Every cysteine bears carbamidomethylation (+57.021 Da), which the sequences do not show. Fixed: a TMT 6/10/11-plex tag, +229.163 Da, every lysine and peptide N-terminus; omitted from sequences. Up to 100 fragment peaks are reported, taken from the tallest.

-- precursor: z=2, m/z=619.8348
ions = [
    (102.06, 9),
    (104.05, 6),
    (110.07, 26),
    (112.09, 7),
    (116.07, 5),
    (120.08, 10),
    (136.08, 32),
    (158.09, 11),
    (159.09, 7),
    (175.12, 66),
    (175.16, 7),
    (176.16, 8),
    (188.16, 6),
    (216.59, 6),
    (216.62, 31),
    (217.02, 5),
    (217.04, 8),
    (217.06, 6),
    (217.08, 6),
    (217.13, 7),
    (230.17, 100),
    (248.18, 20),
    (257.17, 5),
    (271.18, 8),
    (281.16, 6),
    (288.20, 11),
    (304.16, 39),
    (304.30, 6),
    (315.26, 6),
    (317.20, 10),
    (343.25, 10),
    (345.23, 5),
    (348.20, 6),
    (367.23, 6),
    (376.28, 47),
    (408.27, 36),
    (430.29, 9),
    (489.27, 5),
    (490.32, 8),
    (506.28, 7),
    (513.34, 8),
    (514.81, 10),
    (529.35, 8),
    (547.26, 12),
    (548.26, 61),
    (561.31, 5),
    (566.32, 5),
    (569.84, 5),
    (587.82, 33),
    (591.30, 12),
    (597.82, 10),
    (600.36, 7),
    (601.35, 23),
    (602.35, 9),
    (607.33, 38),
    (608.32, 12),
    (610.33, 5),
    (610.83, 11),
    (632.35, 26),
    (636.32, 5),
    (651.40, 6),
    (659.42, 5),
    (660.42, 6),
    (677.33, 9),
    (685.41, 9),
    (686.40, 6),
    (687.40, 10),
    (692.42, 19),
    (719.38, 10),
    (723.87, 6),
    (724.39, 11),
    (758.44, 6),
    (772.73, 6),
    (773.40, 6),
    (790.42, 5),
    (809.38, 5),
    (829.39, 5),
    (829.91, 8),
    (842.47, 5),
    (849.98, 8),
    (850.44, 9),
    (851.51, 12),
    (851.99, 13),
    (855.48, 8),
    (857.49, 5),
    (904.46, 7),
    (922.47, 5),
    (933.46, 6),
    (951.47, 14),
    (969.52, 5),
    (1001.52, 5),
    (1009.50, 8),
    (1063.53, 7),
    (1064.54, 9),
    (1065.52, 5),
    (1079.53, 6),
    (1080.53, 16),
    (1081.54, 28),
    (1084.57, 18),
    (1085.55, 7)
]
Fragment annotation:
- 230.17: whole tag
- 175.12: y1
- 304.16: y5^2+
- 607.33: y5
- 632.35: b4
- 951.47: b7
- 288.20: y2
- 610.83: prec-18^2+
- 158.09: y1-17
- 719.38: b5
- 317.20: b1
- 430.29: b2
- 1064.54: b8
- 271.18: y2-17
- 904.46: y8-18
- 112.09: imm R-17
- 104.05: imm M
- 933.46: b7-18
- 809.38: y7
- 922.47: y8
First choice: SLSDSMTLR - 98%
Monoisotopic mass: 1237.6539 Da | Precursor error: +0.9 ppm | Explained intensity: 31% | Neutral mass: 1237.655 Da

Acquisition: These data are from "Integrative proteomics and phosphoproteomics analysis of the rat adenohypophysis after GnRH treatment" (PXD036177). Biological source: Rattus norvegicus. Recorded for this sample: material: adenohypophysis; multiplexed conditions: negative control and GnRH (gonadorelin) treated. The peptides result from digestion with trypsin. Spectra were recorded on Q Exactive HF using HCD fragmentation.